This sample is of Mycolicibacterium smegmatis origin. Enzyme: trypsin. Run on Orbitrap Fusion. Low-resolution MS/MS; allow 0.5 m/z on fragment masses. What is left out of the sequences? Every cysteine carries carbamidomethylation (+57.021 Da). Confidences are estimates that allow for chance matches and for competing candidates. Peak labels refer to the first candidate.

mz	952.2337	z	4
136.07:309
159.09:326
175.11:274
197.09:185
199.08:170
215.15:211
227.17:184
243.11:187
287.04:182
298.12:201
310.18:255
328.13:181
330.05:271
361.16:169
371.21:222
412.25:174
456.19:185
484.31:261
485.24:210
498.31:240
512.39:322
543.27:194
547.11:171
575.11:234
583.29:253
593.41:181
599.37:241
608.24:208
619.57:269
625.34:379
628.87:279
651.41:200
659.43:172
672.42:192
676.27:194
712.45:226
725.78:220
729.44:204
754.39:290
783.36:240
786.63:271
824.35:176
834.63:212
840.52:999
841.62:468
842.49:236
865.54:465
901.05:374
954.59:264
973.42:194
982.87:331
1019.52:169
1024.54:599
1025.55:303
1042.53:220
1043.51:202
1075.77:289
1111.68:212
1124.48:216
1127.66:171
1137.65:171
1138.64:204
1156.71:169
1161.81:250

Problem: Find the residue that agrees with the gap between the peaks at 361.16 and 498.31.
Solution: The two peaks differ by 137.15; this matches histidine (H), residue mass 137.06.

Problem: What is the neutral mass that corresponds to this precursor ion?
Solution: The expression (m/z − 1.00728) × 4 evaluates to 3804.906 Da.

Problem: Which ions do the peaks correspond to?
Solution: 175.11 (y1 +R) | 361.16 (y3 +SV) | 498.31 (y4 +H) | 599.37 (y5 +T) | 712.45 (y6 +L) | 783.36 (y7 +A) | 840.52 (y8 +G) | 1024.54 (y10 +AI) | 1137.65 (y11 +L) | 786.63 (y15^2) | 865.54 (y17^2 +GT) | 901.05 (y18^2 +A) | 982.87 (y19^2 +Y) | 1075.77 (y21^2 +AD) | 1161.81 (y23^2 +TA) | 298.12 (b3 +APE) | 512.39 (b5 +TL) | 625.34 (b6 +L) | 754.39 (b7 +E) | 1042.53 (b11) | 371.21 (a4) | 136.07 (immonium Y) | 841.62 (y8 iso1) | 1025.55 (y10 iso1)

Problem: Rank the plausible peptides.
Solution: APETLLESSGGLTLDTAADYAGTGVDYLAIGALTHSVR - high